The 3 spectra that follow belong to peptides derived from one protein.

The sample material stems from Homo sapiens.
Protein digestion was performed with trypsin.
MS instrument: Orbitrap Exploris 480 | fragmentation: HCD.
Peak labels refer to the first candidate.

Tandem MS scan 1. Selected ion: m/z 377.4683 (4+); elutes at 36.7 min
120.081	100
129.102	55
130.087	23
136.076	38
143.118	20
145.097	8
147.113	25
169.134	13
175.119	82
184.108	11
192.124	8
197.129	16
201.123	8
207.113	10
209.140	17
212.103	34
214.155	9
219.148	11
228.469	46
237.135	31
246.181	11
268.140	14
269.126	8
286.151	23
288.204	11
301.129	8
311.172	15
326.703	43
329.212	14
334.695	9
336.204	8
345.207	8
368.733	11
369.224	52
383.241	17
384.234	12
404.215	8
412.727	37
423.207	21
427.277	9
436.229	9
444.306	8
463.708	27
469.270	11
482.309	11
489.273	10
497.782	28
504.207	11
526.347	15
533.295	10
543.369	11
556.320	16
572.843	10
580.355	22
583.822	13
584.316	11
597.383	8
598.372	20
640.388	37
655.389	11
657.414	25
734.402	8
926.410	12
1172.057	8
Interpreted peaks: 175.119 is y1+, 214.155 is a2+, 326.703 is y5++, 404.215 is y7-NH3++, 412.727 is y7++, 469.270 is y8++, 497.782 is y9++, 533.295 is y10++, 583.822 is y11++
Best match: QIVTAGLGDHLARR
Confidence in the match: 99%
Probable co-eluting peptide: ERHPGSFDVVHVK (4+, m/z 377.45): 147.113 is y1+, 246.181 is y2+, 286.151 is b2+, 383.241 is y3+, 423.207 is b3+, 482.309 is y4+, 926.410 is b8+

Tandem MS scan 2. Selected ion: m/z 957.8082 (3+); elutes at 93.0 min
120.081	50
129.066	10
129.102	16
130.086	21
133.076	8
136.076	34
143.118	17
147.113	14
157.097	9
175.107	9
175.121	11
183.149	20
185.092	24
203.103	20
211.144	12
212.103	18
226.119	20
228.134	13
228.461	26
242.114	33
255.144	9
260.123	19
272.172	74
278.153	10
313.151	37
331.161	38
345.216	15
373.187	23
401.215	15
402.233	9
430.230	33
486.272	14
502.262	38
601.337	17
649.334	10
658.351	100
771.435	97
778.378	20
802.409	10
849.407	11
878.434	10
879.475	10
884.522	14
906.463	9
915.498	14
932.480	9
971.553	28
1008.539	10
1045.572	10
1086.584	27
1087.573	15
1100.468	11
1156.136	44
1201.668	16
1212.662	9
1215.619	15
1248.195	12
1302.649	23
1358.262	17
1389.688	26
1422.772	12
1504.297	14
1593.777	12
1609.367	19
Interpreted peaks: 120.081 is F immonium, 129.066 is internal AG, 129.102 is internal GV-CO, 136.076 is Y immonium, 157.097 is internal GV, 175.107 is a2+, 175.121 is y1+, 185.092 is b2-H2O+, 203.103 is b2+, 226.119 is internal PQ, 228.134 is internal QV, 255.144 is y2-NH3+, 272.172 is y2+, 313.151 is b3-H2O+, 331.161 is b3+, 373.187 is internal PQF, 401.215 is y3+, 402.233 is a4+, 430.230 is b4+, 486.272 is internal PQFL, 502.262 is y4+, 601.337 is y5+, 649.334 is internal PQFLY, 658.351 is y6+, 771.435 is y7+, 778.378 is internal PQFLYE, 802.409 is b7+, 884.522 is y8+, 915.498 is b8+, 971.553 is y9+, 1086.584 is y10+, 1215.619 is y11+, 1302.649 is y12+, 1389.688 is y13+, 1593.777 is y15+
Best match: TTQVPQFLYEAGFSSEDSIIGVTEPR
Confidence in the match: 99%

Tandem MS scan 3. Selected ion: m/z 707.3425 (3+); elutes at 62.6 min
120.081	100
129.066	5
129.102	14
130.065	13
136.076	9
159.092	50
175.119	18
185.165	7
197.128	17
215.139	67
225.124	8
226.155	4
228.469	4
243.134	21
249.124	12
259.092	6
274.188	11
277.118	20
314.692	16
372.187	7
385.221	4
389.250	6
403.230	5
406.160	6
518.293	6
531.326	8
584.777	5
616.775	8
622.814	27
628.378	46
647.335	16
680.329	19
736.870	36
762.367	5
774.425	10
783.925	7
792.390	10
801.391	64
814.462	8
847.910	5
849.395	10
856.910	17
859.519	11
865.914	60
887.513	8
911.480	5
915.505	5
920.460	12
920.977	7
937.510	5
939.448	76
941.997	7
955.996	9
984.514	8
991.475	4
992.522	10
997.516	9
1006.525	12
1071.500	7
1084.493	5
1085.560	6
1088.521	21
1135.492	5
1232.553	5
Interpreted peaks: 120.081 is F immonium, 175.119 is y1+, 215.139 is a2+, 225.124 is b2-H2O+, 243.134 is b2+, 249.124 is internal FE-CO, 259.092 is internal EE, 277.118 is internal FE, 372.187 is b3-H2O+, 385.221 is internal LDR, 389.250 is y3+, 406.160 is internal FEE, 518.293 is y4+, 622.814 is y11++, 647.335 is y5+, 680.329 is y12++, 736.870 is y13++, 762.367 is y6+, 792.390 is y14-H2O++, 801.391 is y14++, 849.395 is y7+, 856.910 is y15-H2O++, 865.914 is y15++, 939.448 is y16++, 991.475 is y9+, 1071.500 is y10-NH3+, 1088.521 is y10+
Best match: ELFEELDRPAASDEELTR
Confidence in the match: 99%
Probable co-eluting peptide: IVDQIRPDRQTLMWSATWPKEVR (4+, m/z 707.13): 274.188 is y2+, 403.230 is y3+, 531.326 is y4+, 628.378 is y5+, 814.462 is y6+, 915.505 is y7+, 937.510 is b8+

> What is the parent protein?
Probable ATP-dependent RNA helicase DHX37 (DHX37, Q8IY37).

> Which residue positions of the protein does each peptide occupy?
TTQVPQFLYEAGFSSEDSIIGVTEPR (282-307), ELFEELDRPAASDEELTR (811-828), QIVTAGLGDHLARR (927-940).

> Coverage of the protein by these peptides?
5% coverage, from 58 of 1157 residues.